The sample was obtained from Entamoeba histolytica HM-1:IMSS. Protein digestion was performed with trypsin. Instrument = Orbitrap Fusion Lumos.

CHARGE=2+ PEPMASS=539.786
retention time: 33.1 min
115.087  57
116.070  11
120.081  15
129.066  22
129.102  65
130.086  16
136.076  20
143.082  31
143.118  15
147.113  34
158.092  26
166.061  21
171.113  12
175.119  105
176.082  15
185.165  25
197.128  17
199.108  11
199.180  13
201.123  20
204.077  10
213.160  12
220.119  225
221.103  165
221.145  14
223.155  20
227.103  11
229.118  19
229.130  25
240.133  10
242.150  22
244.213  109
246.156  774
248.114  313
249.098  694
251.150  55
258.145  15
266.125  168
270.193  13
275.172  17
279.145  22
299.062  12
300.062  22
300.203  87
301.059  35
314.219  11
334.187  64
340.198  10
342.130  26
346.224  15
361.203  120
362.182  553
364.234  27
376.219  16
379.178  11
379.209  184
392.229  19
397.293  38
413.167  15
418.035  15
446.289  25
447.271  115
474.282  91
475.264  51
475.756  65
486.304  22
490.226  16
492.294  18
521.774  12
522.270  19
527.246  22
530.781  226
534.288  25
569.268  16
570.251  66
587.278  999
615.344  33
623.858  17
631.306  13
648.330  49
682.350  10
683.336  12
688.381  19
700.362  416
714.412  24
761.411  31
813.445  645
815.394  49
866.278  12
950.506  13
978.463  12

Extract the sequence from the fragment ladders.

The precursor has m/z 539.786 and charge 2+, which gives a neutral mass of 1077.557 Da.

y series, C-terminal end first, starting from the mass of water plus a proton (19.018):
y1 175.119: +156.101 = R
y2 246.156: +71.037 = A
y4 490.226: +244.070 = a gap consistent with D + E, or M(+15.99) + P
y5 587.278: +97.052 = P
y6 700.362: +113.084 = L/I
y7 813.445: +113.083 = L/I
y8 950.506: +137.061 = H
What is left from the last y ion to MH+: 128.06 = Q

From the N-terminus, the b series, with one proton (1.007) as its origin:
b2 266.125: +265.118 = a gap consistent with H + Q
b3 379.209: +113.084 = L/I
b4 492.294: +113.085 = L/I

The steps fix QHLLP<244.070>AR, where a mass stands for residues that they leave open. L is written for L/I.

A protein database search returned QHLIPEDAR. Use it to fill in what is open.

244.070: ED, 244.070 by calculation
Whole peptide: calculated 1077.557 Da, measured 1077.557.

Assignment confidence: 0.99
Labelled peaks: 175.119 y1 | 246.156 y2 | 490.226 y4 | 587.278 y5 | 700.362 y6 | 813.445 y7 | 950.506 y8 | 475.756 y8(2+) | 266.125 b2 | 379.209 b3 | 492.294 b4 | 158.092 y1-NH3 | 229.130 y2-NH3 | 569.268 y5-H2O | 570.251 y5-NH3 | 682.350 y6-H2O | 683.336 y6-NH3 | 248.114 b2-H2O | 249.098 b2-NH3 | 361.203 b3-H2O | 362.182 b3-NH3 | 474.282 b4-H2O | 475.264 b4-NH3 | 530.781 p-H2O(2+) | 199.108 int PE-CO | 223.155 int HL-CO | 227.103 int PE | 251.150 int HL | 342.130 int PED | 364.234 int HLI | 413.167 int PEDA